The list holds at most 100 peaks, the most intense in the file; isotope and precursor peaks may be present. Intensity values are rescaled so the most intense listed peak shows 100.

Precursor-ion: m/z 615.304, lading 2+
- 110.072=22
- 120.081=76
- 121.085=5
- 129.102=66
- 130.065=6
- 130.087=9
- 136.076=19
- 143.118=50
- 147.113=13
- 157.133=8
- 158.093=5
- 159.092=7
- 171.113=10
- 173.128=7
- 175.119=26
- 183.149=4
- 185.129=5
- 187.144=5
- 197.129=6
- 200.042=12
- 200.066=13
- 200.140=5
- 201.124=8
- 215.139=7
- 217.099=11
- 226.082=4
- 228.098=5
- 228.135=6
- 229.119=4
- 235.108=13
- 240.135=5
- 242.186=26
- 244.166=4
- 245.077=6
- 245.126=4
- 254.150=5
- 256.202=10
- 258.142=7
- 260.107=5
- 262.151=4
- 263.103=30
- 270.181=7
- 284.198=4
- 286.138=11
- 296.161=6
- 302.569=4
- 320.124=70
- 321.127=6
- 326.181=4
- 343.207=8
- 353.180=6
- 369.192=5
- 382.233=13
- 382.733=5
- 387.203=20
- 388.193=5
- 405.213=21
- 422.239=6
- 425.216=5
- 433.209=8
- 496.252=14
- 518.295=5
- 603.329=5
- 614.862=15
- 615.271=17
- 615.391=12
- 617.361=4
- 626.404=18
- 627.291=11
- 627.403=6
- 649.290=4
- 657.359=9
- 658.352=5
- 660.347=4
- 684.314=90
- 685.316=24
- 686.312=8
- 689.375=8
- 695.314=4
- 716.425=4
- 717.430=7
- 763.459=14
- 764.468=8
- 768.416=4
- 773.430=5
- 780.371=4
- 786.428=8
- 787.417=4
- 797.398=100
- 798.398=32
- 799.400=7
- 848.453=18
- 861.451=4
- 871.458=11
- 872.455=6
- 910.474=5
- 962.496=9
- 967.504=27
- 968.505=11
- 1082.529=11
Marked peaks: 175.119: y1 +R, 262.151: y2 +S, 425.216: y3 +Y, 496.252: y4 +A, 627.291: y5 +M, 684.314: y6 +G, 797.398: y7 +L, 910.474: y8 +I, 967.504: y9 +G, 1082.529: y10 +D, 263.103: b2 +FD, 320.124: b3 +G, 433.209: b4 +I, 158.093: y1-NH3, 245.126: y2-NH3, 780.371: y7-NH3, 235.108: a2, 405.213: a4, 143.118: int GI-CO, 171.113: int GI, 260.107: int GMA, 284.198: int GIL, 286.138: int DGI, 120.081: imm. F, 136.076: imm. Y, 121.085: imm. F M+1, 321.127: b3 M+1, 685.316: y6 M+1, 798.398: y7 M+1, 799.400: y7 M+2, 968.505: y9 M+1
Candidates, best first:
  FDGILGMAYSR	high, 99%
Elemental formula: C55H84N14O16S
Calculated mass: 1228.5910 Da
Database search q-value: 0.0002
Stretches of unproven order: none

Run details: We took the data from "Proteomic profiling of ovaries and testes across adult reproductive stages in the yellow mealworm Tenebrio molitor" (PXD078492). Derived from Tenebrio molitor. Recorded for this sample: material: ovary; time: 1 days post-eclosion. The peptides result from digestion with trypsin. Instrument: Q Exactive HF, HCD.